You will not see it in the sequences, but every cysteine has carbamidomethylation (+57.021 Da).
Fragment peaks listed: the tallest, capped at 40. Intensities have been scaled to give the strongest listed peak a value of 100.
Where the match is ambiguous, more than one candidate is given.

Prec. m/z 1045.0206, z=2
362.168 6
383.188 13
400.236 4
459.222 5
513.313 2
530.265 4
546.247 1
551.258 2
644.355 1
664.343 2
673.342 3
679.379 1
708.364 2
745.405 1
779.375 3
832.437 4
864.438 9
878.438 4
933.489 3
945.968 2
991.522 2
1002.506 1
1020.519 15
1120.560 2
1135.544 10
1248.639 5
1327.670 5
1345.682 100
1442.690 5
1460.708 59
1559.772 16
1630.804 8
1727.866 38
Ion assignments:
y3	400.236
y4	513.313
y5	644.355
y6	745.405
y7	832.437
y8	933.489
y9	1020.519
y10	1135.544
y11	1248.639
y12	1345.682
y12^2	673.342
y13	1460.708
y14	1559.772
y15	1630.804
y16	1727.866
y16^2	864.438
y17^2	945.968
y18^2	1002.506
b3	362.168
b4	459.222
b5	530.265
y12-18	1327.670
y12-18^2	664.343
y13-18	1442.690
Shortlist: {"(+27.99)-GIYPAVDPLDSTSTMLQPR": "85%"}
Mods: formylation on the N-terminus
Chemical formula: C91H145N23O31S
Calculated monoisotopic mass: 2088.0198 Da
Mass error: +3.3 ppm
Cleavages seen: 16 of 18
From protein: ATP synthase subunit beta, chloroplastic (atpB, P19366)
Precursor neutral mass: 2088.027 Da
Stretches of unproven order: Q17-R19

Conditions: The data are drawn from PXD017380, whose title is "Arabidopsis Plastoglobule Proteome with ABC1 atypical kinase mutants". The sample derives from Arabidopsis thaliana. The sample: strain: Col-0; time: 2.5 weeks growth; medium: soil, 16 hour photoperiod. The proteins underwent trypsin digestion. The measurements were made on Q Exactive.